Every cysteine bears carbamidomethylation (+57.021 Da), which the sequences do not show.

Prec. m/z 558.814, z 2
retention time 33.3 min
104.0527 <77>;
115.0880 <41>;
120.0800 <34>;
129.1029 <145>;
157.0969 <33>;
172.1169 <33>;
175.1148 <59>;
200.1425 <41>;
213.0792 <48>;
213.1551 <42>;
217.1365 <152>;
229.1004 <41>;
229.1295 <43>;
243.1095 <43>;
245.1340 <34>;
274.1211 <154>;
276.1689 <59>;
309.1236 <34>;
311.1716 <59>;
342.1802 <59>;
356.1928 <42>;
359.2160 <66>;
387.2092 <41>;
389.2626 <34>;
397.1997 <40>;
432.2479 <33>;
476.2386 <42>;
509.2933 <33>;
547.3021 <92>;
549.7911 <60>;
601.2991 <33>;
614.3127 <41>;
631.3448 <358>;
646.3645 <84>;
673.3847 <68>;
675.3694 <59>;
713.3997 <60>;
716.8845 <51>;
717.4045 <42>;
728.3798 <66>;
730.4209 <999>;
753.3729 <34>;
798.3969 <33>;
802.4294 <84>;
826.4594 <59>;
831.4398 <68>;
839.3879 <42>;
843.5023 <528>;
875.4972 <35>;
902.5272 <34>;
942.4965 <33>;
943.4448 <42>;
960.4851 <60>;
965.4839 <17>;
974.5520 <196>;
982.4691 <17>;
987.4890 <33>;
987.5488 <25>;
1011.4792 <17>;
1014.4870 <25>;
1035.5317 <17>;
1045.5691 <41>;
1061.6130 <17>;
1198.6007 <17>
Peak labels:
276.1689  y2
631.3448  y5
730.4209  y6
843.5023  y7
974.5520  y8
1045.5691  y9
274.1211  b3
387.2092  b4
728.3798  b7
942.4965  b9
713.3997  y6-NH3
115.0880  a2
243.1095  internal NQ
356.1928  internal NQL
104.0527  Imm-M
ID: AAMIVNQLTR
Conf.: 0.99
Modified residues: none
Molecular formula: C47H85N15O14S
Backbone bonds with an ion: 8 of 9
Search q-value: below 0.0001
Precursor neutral mass: 1115.613 Da
Residues whose order the peaks leave open: N6-Q7

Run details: This sample is of Cyprinus carpio origin. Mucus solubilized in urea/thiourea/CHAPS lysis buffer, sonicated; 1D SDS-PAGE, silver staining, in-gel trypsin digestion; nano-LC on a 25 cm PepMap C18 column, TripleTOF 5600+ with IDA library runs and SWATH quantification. Sample details: material: skin mucus; treatment: Ichthyophthirius multifiliis exposure by cohabitation; time: 9 days post-exposure; group: exposed 9 days. Peptides were produced with trypsin as the protease. MS instrument: TripleTOF 5600.